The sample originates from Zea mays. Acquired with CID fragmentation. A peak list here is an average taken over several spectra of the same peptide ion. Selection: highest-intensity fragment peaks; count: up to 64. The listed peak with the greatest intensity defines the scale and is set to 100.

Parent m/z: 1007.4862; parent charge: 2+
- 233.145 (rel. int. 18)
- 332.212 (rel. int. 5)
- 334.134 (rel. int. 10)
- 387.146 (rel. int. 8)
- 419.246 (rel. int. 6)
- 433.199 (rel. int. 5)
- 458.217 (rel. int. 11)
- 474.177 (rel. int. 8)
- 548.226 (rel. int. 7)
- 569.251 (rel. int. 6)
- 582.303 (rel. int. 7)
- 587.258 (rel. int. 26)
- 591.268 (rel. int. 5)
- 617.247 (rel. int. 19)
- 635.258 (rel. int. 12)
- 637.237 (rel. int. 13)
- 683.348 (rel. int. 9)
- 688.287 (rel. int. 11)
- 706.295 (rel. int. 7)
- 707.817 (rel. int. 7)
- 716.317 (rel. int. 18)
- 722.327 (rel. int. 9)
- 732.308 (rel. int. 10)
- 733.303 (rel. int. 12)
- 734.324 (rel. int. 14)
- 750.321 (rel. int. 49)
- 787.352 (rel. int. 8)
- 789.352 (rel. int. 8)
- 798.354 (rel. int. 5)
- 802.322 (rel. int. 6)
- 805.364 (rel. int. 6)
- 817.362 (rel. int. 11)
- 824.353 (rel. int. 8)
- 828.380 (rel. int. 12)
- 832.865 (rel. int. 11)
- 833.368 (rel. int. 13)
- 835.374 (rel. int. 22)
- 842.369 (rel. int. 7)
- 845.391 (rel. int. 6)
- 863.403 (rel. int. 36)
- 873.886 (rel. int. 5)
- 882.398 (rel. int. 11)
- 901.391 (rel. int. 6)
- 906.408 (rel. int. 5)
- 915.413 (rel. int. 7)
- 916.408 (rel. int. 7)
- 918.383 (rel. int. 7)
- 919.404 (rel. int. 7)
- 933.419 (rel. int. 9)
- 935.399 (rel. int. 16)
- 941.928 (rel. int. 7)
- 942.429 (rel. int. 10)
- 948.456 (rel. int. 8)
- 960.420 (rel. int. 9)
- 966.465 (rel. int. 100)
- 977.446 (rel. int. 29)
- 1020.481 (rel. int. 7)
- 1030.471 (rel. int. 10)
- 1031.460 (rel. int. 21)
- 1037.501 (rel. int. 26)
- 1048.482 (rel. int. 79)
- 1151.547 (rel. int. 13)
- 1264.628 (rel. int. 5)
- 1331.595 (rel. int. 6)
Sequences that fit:
1. ISQEEYLNAPGETYSVTL - secure
Modified residues: none
Calculated monoisotopic mass: 2012.9579 Da
Share of listed intensity explained: 63%
Bonds covered: 11 of 17
Order not fixed by the main ion series: I1-E4, P10-E12, T17-L18
Fragment assignments:
y2	233.15
y3	332.21
internal QEE	387.15
y4	419.25
b4	458.22
internal SQEE	474.18
internal PGETY	548.23
b5-H2O	569.25
y5	582.30
b5	587.26
internal PGETYS	635.26
y6	683.35
a6	722.33
b6-H2O	732.31
b6-NH3	733.30
b6	750.32
b7-H2O	845.39
b7	863.40
y9-H2O	948.46
b8-NH3	960.42
y9	966.47
b8	977.45
a9	1020.48
b9-H2O	1030.47
b9-NH3	1031.46
y10	1037.50
b9	1048.48
y11	1151.55
y12	1264.63
b12	1331.60